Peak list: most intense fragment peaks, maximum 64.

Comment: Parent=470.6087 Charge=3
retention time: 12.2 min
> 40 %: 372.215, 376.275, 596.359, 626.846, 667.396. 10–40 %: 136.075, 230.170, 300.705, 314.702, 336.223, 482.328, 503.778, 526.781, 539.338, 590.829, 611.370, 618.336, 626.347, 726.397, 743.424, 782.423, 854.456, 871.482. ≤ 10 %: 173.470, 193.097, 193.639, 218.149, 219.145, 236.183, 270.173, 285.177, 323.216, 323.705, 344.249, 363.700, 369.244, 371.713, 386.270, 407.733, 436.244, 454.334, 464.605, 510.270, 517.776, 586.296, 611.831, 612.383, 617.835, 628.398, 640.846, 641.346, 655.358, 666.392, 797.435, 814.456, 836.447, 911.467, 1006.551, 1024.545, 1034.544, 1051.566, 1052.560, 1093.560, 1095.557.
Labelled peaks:
mz,ion
136.075,imm Y
193.639,b1²⁺
230.170,intact tag
270.173,y2²⁺
314.702,b3²⁺
363.700,b4-NH3²⁺
372.215,b4²⁺
376.275,y1
386.270,b1
407.733,b5²⁺
436.244,b6²⁺
464.605,parent-H2O³⁺
482.328,b2-NH3
503.778,y7-H2O²⁺
517.776,b7²⁺
539.338,y2
596.359,y3
611.370,b3-NH3
628.398,b3
667.396,y4
726.397,b4-NH3
743.424,b4
782.423,y5
797.435,b5-NH3
814.456,b5
854.456,b6-NH3
871.482,b6
911.467,y6
1006.551,a7
1024.545,y7
1034.544,b7
Proposed sequence: (tmt)-RLEDAGYK(tmt) [99%]
Formula: C57[13C]8H106N14[15N]2O18 | Calculated mass: 1408.8080 Da | Precursor mass error: -2.6 ppm | Cleavages seen: 7 of 7 | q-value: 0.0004 | Source protein: Lactoylglutathione lyase (CTHT_0043200, G0SAR3) | Protein positions: 116-123 | Measured neutral mass: 1408.804 Da | Residues the ladder does not order: none

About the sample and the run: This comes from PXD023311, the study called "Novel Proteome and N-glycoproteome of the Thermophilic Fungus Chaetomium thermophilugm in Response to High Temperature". The sample comes from Thermochaetoides thermophila. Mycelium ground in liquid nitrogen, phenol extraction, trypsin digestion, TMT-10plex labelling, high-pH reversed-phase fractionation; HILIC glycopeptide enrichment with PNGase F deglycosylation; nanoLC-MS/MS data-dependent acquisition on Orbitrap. Digestion enzyme: trypsin. How were the spectra acquired? On Q Exactive Plus, using HCD.